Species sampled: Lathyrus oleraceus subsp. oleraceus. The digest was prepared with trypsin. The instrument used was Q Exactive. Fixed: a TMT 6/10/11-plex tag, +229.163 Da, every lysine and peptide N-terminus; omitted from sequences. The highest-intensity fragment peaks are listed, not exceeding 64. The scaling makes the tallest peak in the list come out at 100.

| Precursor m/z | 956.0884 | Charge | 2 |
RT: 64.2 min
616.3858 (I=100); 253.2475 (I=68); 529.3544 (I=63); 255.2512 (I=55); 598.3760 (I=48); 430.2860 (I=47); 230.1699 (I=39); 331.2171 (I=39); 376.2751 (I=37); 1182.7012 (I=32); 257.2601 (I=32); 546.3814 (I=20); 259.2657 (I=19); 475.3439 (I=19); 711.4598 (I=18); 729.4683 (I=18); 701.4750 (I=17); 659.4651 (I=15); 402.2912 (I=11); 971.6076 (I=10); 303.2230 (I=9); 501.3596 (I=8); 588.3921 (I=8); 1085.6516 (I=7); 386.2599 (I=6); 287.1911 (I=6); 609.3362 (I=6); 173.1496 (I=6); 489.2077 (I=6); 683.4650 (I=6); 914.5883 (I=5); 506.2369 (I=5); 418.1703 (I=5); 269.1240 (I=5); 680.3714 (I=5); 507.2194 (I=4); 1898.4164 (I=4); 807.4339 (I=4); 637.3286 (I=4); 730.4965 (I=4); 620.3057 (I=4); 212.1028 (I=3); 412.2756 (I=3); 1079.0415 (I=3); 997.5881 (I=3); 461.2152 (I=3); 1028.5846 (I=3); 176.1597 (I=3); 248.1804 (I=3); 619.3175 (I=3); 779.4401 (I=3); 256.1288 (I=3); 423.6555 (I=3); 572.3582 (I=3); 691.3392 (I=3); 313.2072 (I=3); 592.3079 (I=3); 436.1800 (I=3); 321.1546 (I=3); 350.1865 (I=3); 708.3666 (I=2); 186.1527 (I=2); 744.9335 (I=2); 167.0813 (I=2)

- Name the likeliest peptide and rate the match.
  TVVSIPNGPSALAVK
Posterior probability: 99%
Next best: none found

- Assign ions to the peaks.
  y1 (376.2751); y2 (475.3439); y3 (546.3814); y4 (659.4651); y5 (730.4965); y7 (914.5883); y8 (971.6076); y9 (1085.6516); y10 (1182.7012); b1 (331.2171); b2 (430.2860); b3 (529.3544); b4 (616.3858); b5 (729.4683); b8 (997.5881); b2-18 (412.2756); b4-18 (598.3760); b5-18 (711.4598); a1 (303.2230); a2 (402.2912); a3 (501.3596); a4 (588.3921); a5 (701.4750); int(PN) (212.1028); int(PSA) (256.1288); int(PNG) (269.1240); tag ion (230.1699)

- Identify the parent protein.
  Fructose-bisphosphate aldolase 1, chloroplastic (Q01516, Pisum sativum), residues 146 to 160; the same sequence is also encoded elsewhere (other genes: 3).

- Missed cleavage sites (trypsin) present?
  Count: 0.